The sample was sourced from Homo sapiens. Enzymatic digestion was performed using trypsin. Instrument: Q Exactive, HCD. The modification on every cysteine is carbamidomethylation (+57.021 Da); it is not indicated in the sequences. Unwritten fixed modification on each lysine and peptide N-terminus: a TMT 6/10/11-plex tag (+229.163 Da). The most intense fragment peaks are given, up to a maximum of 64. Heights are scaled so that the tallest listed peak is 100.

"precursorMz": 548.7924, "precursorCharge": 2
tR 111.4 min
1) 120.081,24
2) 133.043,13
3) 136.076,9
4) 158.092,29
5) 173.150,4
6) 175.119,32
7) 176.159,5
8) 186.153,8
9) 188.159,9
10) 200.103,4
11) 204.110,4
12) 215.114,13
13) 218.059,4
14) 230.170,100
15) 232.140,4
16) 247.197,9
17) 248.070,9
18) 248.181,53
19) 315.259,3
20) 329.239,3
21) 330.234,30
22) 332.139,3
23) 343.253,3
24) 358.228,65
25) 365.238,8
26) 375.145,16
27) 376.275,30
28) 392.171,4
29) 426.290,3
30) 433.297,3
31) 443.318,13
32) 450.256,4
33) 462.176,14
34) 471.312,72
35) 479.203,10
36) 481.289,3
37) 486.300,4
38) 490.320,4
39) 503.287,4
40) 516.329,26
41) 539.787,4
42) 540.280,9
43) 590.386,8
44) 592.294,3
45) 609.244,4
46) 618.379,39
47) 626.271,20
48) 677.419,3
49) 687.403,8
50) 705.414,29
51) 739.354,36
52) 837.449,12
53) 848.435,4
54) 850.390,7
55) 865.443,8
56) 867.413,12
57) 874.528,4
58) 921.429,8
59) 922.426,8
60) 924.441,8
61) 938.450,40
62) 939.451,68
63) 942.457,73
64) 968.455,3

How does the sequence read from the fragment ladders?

The precursor, m/z 548.7924 with charge state 2+, has neutral mass 1095.570 Da.

The y ladder begins at 19.018 (water plus a proton) and is read from the C-terminus:
y1 175.119: +156.101 = R
y2 232.140: +57.021 = G
y3 392.171: +160.031 = C(+57.02)
y4 479.203: +87.032 = S
y5 626.271: +147.068 = F
y6 739.354: +113.083 = L/I
From the final y ion to the full peptide (MH+): 357.22 = Q with the terminal +229.16

Stepping through the b ions from the N-terminus, beginning from a proton (1.007):
b1 358.228: +357.221 = Q with the terminal +229.16
b2 471.312: +113.084 = L/I
b3 618.379: +147.067 = F
b4 705.414: +87.035 = S
b5 865.443: +160.029 = C(+57.02)
Remaining mass between the last b ion and MH+ - H2O: 213.12 = possibly G + R, or N + V (order not shown)

The matched peptide reads QIFSCGR and has a calculated mass of 1095.570 Da. Caveat: nothing in these steps tells L from I.

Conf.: very high
Peak labels:
ion	m/z
imm(F)	120.081
imm(C(cam))	133.043
y1-NH3	158.092
y1	175.119
y2-NH3	215.114
CG internal	218.059
cleaved tag	230.170
y2	232.140
SC internal	248.070
a1	330.234
b1	358.228
y3-NH3	375.145
y3	392.171
a2	443.318
y4-NH3	462.176
b2	471.312
y4	479.203
parent-H2O²⁺	539.787
parent-NH3²⁺	540.280
a3	590.386
y5-NH3	609.244
b3	618.379
y5	626.271
a4	677.419
b4-H2O	687.403
b4	705.414
y6	739.354
a5	837.449
b5	865.443